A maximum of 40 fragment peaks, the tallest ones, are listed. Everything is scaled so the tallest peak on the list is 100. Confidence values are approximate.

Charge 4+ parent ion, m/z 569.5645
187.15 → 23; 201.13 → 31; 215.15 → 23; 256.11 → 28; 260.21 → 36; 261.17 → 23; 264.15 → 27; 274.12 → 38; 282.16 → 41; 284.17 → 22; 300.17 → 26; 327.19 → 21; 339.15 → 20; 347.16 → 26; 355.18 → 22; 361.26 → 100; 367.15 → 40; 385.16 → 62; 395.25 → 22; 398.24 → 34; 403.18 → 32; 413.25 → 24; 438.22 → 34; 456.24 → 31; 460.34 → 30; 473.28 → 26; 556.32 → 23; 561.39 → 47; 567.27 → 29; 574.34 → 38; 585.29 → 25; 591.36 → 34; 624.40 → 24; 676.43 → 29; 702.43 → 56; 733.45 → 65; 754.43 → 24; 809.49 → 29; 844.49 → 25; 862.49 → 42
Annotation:
260.21 → y2 +LK
361.26 → y3 +T
460.34 → y4 +V
561.39 → y5 +T
676.43 → y6 +D
733.45 → y7 +G
862.49 → y8 +E
473.28 → b5
574.34 → b6 +T
702.43 → b7 +K
844.49 → y8-H2O
456.24 → b5-NH3
556.32 → b6-H2O
Candidate: KVGGMTKPTTLISVEGDTVTLK
Probability correct: 0.90
Modifications: none
Elemental formula: C99H175N25O33S
Precursor mass error: -9.5 ppm
Intensity explained: 41%
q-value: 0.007
Stretches of unproven order: K1-M5, P8-V14, L21-K22

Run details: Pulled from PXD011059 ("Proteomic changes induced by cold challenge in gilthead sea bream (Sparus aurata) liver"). Species: Sparus aurata. Proteolytic enzyme: trypsin. Analysis was carried out on Q-Tof Ultima. Fragment tolerance: 0.5 m/z.